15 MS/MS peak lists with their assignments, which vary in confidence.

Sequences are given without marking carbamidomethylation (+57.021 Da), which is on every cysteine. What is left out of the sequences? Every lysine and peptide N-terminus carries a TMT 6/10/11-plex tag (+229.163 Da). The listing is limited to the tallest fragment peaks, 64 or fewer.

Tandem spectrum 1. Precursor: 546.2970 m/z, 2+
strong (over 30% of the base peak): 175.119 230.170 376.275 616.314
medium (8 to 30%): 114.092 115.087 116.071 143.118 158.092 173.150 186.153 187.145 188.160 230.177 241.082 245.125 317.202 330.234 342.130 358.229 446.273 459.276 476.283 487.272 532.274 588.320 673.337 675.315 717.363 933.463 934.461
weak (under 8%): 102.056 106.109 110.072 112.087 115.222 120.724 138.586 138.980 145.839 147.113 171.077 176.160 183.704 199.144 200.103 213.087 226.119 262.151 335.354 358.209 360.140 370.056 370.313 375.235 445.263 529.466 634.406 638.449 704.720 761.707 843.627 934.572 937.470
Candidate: QEETLSR
Chance of being right: 90%
Mods: only the fixed ones
Bond coverage: 6 of 6
Measured neutral mass: 1090.579 Da
What each peak is:
* 102.056 = immonium E
* 112.087 = immonium R-NH3
* 158.092 = y1-NH3
* 175.119 = y1
* 230.170 = whole tag
* 245.125 = y2-NH3
* 262.151 = y2
* 330.234 = a1
* 342.130 = int. EET-H2O
* 358.209 = y3-NH3
* 358.229 = b1
* 360.140 = int. EET
* 375.235 = y3
* 459.276 = a2
* 476.283 = y4
* 487.272 = b2
* 588.320 = a3
* 616.314 = b3
* 717.363 = b4

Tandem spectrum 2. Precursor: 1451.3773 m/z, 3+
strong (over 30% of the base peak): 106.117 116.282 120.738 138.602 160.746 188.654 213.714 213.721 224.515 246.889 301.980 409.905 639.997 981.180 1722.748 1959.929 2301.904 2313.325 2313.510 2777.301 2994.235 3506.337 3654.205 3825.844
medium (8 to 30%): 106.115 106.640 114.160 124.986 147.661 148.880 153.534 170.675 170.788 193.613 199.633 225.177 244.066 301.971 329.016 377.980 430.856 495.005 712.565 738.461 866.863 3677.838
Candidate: unknown
Measured neutral mass: 4351.110 Da

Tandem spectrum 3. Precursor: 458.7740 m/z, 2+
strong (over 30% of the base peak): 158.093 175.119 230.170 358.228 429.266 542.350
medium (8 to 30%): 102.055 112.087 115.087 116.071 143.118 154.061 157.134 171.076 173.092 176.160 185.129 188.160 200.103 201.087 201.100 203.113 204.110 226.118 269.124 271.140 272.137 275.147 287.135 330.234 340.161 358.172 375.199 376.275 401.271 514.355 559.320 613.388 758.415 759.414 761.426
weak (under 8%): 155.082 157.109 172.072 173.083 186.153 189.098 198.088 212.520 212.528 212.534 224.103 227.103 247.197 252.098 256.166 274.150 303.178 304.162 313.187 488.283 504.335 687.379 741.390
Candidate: VAAAAER
Chance of being right: 25%
Measured neutral mass: 915.533 Da
What each peak is:
* 102.055 = immonium E
* 112.087 = immonium R-NH3
* 157.109 = y1-H2O
* 158.093 = y1-NH3
* 175.119 = y1
* 230.170 = whole tag
* 287.135 = y2-NH3
* 304.162 = y2
* 358.172 = y3-NH3
* 375.199 = y3
* 514.355 = a4
* 542.350 = b4
* 613.388 = b5

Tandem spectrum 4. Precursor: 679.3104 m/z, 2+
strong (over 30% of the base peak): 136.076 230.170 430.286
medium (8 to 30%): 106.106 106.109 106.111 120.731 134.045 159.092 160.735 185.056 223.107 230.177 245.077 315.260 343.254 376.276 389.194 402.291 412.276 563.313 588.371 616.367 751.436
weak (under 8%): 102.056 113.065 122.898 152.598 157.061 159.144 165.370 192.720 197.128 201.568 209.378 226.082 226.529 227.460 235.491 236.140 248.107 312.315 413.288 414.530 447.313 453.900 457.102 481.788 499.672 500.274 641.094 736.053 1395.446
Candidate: LSWYSDNED
Chance of being right: 35%
Measured neutral mass: 1356.606 Da
What each peak is:
* 102.056 = immonium E
* 134.045 = y1
* 136.076 = immonium Y
* 159.092 = immonium W
* 230.170 = whole tag
* 245.077 = y2-H2O
* 315.260 = a1
* 343.254 = b1
* 402.291 = a2
* 412.276 = b2-H2O
* 430.286 = b2
* 588.371 = a3
* 616.367 = b3

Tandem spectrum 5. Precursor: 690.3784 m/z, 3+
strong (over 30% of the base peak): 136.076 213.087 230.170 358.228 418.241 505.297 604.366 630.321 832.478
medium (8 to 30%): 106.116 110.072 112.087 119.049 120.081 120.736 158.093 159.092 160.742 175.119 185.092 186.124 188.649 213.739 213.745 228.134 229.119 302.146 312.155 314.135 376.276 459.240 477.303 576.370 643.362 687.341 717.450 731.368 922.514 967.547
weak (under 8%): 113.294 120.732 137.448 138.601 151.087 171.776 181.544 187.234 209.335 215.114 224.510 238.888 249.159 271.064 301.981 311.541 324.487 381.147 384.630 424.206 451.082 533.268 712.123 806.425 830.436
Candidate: unassigned
Measured neutral mass: 2068.113 Da

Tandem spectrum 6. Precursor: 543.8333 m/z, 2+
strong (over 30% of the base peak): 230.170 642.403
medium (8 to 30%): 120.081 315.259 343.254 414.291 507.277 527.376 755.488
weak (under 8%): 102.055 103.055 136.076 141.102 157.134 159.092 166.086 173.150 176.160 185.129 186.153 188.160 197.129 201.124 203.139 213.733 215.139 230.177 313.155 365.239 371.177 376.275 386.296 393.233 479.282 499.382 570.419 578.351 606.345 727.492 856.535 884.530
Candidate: not identified
Measured neutral mass: 1085.652 Da

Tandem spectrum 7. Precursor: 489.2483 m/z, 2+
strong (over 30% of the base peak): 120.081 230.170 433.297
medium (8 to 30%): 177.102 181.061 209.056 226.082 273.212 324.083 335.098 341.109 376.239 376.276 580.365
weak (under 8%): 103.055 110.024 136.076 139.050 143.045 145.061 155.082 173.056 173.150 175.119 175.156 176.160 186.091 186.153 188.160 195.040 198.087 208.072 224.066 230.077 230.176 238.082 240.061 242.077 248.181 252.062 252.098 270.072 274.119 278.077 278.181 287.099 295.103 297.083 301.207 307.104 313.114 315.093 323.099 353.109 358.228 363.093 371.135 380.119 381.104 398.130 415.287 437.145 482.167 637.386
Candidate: no confident match
Measured neutral mass: 976.482 Da

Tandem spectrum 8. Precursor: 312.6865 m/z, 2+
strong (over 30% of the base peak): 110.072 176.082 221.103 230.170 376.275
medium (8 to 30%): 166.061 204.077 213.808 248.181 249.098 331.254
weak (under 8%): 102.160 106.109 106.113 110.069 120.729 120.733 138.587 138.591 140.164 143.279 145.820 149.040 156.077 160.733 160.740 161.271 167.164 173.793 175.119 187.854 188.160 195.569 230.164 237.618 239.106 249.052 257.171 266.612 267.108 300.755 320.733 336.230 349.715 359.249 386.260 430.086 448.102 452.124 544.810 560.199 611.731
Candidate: unknown
Measured neutral mass: 623.358 Da

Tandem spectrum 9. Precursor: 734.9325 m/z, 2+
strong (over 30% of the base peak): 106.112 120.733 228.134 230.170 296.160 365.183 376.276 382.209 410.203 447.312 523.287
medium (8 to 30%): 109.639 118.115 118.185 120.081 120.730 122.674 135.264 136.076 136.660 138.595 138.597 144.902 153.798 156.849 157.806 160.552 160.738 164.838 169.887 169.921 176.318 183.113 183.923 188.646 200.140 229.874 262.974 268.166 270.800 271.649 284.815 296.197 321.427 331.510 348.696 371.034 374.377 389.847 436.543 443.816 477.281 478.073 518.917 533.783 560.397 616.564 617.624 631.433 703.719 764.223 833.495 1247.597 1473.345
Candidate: unassigned
Measured neutral mass: 1467.850 Da

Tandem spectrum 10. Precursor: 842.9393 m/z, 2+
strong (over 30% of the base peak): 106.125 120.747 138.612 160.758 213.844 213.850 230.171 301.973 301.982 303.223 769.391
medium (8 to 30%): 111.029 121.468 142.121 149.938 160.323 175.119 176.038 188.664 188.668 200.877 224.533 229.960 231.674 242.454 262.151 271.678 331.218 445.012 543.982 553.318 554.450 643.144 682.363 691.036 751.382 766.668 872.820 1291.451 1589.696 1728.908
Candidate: TSYTSIPTQQSSR
Chance of being right: 85%
Mods: only the fixed ones
Bond coverage: 5 of 12
Measured neutral mass: 1683.864 Da
What each peak is:
* 175.119 = y1
* 230.171 = whole tag
* 262.151 = y2
* 303.223 = a1
* 331.218 = b1
* 553.318 = a3
* 682.363 = b4
* 751.382 = b5-H2O
* 769.391 = b5

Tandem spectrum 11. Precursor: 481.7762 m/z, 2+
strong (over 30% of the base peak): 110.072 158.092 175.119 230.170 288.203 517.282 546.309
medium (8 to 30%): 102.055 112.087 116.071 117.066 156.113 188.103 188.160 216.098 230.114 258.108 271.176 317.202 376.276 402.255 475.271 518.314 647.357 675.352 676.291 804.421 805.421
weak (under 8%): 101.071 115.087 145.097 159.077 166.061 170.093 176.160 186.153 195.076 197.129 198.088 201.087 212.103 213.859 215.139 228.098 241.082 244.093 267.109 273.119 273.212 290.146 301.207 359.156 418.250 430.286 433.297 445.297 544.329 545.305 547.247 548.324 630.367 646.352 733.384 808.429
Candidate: SASAEIR
Chance of being right: 70%
Measured neutral mass: 961.538 Da
What each peak is:
* 102.055 = immonium E
* 112.087 = immonium R-NH3
* 158.092 = y1-NH3
* 175.119 = y1
* 212.103 = int. ASA-H2O
* 230.114 = int. ASA
* 230.170 = whole tag
* 271.176 = y2-NH3
* 288.203 = y2
* 317.202 = b1
* 359.156 = int. ASAE
* 475.271 = b3
* 518.314 = a4
* 546.309 = b4
* 646.352 = y6
* 647.357 = a5
* 675.352 = b5

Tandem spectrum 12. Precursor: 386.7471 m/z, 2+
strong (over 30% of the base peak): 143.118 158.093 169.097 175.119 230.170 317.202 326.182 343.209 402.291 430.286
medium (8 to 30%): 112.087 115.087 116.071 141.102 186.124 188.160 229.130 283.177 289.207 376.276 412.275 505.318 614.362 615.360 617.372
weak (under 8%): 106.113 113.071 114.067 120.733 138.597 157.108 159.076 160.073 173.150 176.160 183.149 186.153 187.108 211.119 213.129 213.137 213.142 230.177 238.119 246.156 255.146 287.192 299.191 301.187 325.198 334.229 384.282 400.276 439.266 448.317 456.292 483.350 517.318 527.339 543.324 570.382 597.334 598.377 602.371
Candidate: none found
Measured neutral mass: 771.480 Da

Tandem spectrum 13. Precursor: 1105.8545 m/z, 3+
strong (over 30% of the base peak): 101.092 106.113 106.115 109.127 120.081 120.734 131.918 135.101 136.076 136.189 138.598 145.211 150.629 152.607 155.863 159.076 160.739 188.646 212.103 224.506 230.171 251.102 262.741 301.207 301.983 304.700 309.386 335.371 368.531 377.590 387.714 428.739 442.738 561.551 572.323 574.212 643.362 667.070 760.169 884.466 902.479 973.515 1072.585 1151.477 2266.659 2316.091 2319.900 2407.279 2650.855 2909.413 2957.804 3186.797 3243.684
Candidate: APSSATGTAVVGEFSGLVSYFSSQQDDYDT
Chance of being right: 60%
Measured neutral mass: 3314.542 Da
What each peak is:
* 120.081 = immonium F
* 136.076 = immonium Y
* 230.171 = whole tag
* 301.207 = b1
* 572.323 = b4
* 643.362 = b5
* 884.466 = b8-H2O
* 902.479 = b8
* 973.515 = b9
* 1072.585 = b10

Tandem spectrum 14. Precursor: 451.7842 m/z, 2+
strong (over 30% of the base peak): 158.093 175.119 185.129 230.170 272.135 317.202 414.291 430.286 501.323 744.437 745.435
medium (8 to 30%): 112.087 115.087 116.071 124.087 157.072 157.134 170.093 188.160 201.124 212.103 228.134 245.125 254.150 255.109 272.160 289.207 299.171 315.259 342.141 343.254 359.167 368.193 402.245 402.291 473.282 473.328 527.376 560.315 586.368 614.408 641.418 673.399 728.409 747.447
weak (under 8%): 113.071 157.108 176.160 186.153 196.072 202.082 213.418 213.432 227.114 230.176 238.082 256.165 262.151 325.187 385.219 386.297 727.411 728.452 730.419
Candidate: LSAGGLR
Chance of being right: 35%
Measured neutral mass: 901.554 Da
What each peak is:
* 112.087 = immonium R-NH3
* 157.108 = y1-H2O
* 158.093 = y1-NH3
* 175.119 = y1
* 228.134 = int. GGL
* 230.170 = whole tag
* 299.171 = int. AGGL
* 315.259 = a1
* 343.254 = b1
* 385.219 = y4-NH3
* 402.245 = y4
* 402.291 = a2
* 430.286 = b2
* 473.282 = y5
* 473.328 = a3
* 501.323 = b3
* 560.315 = y6
* 728.452 = b6

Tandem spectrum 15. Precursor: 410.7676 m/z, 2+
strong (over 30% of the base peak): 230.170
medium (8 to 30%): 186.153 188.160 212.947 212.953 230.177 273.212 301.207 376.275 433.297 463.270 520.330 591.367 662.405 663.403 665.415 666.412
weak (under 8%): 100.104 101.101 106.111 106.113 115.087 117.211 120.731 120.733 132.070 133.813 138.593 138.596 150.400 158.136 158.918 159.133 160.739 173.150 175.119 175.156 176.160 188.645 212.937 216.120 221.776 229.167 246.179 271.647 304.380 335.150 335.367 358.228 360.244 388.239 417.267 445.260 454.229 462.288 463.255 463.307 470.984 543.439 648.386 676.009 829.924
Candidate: unassigned
Measured neutral mass: 819.521 Da

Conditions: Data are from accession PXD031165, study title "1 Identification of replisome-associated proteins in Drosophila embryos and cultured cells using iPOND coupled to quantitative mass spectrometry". Source species: Drosophila melanogaster. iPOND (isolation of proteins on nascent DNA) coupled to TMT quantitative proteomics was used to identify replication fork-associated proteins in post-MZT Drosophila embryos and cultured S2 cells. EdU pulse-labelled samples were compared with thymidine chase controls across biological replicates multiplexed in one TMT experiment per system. Conditions of this sample: material: whole embryos; time: 3-5 h after egg laying (post-MZT); extract: iPOND streptavidin pull-down of EdU-labelled nascent chromatin; multiplexed conditions: EdU pulse and thymidine chase replicates. Protease: trypsin. How were the ions fragmented? By HCD.